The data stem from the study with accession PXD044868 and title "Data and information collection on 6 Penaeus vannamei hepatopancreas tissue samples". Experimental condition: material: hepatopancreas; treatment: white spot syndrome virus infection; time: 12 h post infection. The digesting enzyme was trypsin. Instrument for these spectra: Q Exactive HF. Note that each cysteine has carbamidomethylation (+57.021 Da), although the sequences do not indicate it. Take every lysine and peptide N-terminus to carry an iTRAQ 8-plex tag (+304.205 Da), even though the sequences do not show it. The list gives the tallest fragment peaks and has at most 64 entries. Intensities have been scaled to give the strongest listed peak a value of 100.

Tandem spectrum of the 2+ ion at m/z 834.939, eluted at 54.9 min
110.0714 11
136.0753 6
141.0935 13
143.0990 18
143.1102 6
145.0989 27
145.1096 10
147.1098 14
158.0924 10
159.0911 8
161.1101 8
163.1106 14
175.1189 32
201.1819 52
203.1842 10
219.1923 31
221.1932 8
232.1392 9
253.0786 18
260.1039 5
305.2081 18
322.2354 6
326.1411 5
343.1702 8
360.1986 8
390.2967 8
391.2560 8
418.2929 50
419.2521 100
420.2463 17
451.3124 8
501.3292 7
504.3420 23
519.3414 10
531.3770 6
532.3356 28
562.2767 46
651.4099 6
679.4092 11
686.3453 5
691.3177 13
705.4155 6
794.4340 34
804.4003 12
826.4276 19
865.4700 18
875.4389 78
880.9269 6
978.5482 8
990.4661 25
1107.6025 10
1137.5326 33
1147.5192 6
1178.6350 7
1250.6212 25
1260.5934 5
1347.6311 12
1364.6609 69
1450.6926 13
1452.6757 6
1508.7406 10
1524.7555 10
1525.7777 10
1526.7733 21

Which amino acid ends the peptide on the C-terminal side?
The residue is arginine (R).

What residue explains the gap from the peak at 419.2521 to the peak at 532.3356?
That is a gap of 113.0835, so it matches leucine or isoleucine (L/I) (residue mass 113.0841).

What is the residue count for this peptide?
Residue count: 12.

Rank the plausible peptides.
NLFDALEAMQGR (prob. 99%)

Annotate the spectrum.
y1 = 175.12 | y2 = 232.14 | y3 = 360.20 | y5 = 562.28 | y6 = 691.32 | y7 = 804.40 | y8 = 875.44 | y9 = 990.47 | y10 = 1137.53 | y11 = 1250.62 | b1 = 419.25 | b2 = 532.34 | b3 = 679.41 | b4 = 794.43 | b5 = 865.47 | b6 = 978.55 | b7 = 1107.60 | b8 = 1178.64 | y1-NH3 = 158.09 | y3-NH3 = 343.17 | a1 = 391.26 | a2 = 504.34 | a3 = 651.41 | precursor-NH3^2 = 826.43 | internal-MQ = 260.10

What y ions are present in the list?
y1, y2, y3, y5, y6, y7, y8, y9, y10 and y11.